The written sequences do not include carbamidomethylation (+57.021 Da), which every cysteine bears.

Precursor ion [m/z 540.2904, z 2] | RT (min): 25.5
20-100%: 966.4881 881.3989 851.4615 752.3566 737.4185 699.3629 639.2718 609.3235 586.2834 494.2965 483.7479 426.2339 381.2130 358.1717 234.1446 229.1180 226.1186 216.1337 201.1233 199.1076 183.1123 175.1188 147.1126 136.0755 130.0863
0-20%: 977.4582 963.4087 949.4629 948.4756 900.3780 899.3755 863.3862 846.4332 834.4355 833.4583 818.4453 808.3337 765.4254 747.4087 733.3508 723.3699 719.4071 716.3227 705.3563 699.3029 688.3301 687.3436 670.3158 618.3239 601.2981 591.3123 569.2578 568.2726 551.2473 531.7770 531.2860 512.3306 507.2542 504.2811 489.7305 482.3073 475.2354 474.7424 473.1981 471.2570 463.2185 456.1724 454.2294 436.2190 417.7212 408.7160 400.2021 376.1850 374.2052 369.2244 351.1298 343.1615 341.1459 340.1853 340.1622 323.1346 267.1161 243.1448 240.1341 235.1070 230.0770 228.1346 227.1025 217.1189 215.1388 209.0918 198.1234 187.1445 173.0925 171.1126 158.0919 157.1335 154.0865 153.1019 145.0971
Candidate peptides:
1. LDNKDLFSK | 0.99
PTMs: none | Calculated mass: 1078.5659 Da | Share of listed intensity explained: 64% | Cleavages seen: 8 of 8 | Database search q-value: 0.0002 | Precursor neutral mass: 1078.566 Da | Order taken from the database: none
Annotation: 147.11 (y1) | 234.14 (y2) | 381.21 (y3) | 494.30 (y4) | 609.32 (y5) | 737.42 (y6) | 851.46 (y7) | 426.23 (y7^2+) | 966.49 (y8) | 483.75 (y8^2+) | 229.12 (b2) | 343.16 (b3) | 471.26 (b4) | 586.28 (b5) | 699.36 (b6) | 846.43 (b7) | 130.09 (y1-NH3) | 216.13 (y2-H2O) | 217.12 (y2-NH3) | 591.31 (y5-H2O) | 719.41 (y6-H2O) | 833.46 (y7-H2O) | 834.44 (y7-NH3) | 417.72 (y7-NH3^2+) | 948.48 (y8-H2O) | 949.46 (y8-NH3) | 474.74 (y8-H2O^2+) | 475.24 (y8-NH3^2+) | 454.23 (b4-NH3) | 568.27 (b5-H2O) | 569.26 (b5-NH3) | 201.12 (a2) | 818.45 (a7) | 531.29 (prec-H2O^2+) | 531.78 (prec-NH3^2+) | 230.08 (DN internal) | 235.11 (FS internal) | 243.14 (NK internal) | 358.17 (DNK internal) | 376.19 (DLF internal) | 463.22 (DLFS internal) | 473.20 (DNKD internal) | 504.28 (KDLF internal)

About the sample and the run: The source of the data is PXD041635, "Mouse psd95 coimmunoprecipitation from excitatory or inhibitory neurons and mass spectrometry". Organism(s): Mus musculus. Conditions of this sample: genotype: PSD95-GFP knock-in, Cre in vGAT inhibitory neurons; neuron type: inhibitory; extract: GFP nanobody pull-down of PSD95 complexes. Peptides were produced with trypsin as the protease. Setup: LTQ, HCD.